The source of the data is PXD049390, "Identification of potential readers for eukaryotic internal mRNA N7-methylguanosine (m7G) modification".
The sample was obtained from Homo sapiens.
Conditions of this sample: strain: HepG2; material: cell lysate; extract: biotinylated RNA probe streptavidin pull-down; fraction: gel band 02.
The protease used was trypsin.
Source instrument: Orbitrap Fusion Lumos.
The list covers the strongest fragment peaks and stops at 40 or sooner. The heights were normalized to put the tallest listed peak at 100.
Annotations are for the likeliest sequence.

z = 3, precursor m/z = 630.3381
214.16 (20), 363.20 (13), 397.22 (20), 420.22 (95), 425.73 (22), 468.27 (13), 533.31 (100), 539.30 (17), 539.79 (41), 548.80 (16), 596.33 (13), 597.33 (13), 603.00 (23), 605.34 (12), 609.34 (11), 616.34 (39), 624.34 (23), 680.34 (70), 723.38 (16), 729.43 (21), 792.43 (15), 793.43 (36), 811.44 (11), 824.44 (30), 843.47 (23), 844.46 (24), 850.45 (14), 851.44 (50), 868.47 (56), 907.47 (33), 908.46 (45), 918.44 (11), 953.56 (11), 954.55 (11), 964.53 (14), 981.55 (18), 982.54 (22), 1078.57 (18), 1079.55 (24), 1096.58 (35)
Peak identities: 533.31: y5+ | 420.22: y4+ | 680.34: y6+ | 868.47: b9+ | 851.44: b9-NH3+ | 908.46: y8+ | 539.79: y10++ | 616.34: y6-CH4SO+ | 793.43: y7+ | 1096.58: b11+ | 824.44: y16++ | 1079.55: b11-NH3+ | 844.46: y8-CH4SO+ | 624.34: prec-H2O+++ | 425.73: b9-H2O++ | 729.43: y7-CH4SO+ | 214.16: a2+ | 397.22: y7++ | 981.55: b10+ | 1078.57: y10+ | 548.80: b11++ | 723.38: b7-NH3+ | 792.43: y16-CH4SO++ | 964.53: b10-NH3+ | 850.45: b9-H2O+ | 596.33: b12-H2O++ | 363.20: y3+ | 605.34: b12++ | 811.44: b8+ | 953.56: a10+
Potential peptides:
1) QISRPSAAGIN[Deamidated]LM[Oxidation]IGSTR [0.98]
Modifications: deamidation on N11 and oxidation on M13; Molecular formula: C78H137N25O27S; Theoretical neutral mass: 1887.9836 Da; Precursor mass error: +4.7 ppm; Cleavages seen: 9 of 17; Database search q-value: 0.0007; Protein match: ATP-dependent RNA helicase A (DHX9, Q08211); Protein positions: 1137-1154; Measured neutral mass: 1887.992 Da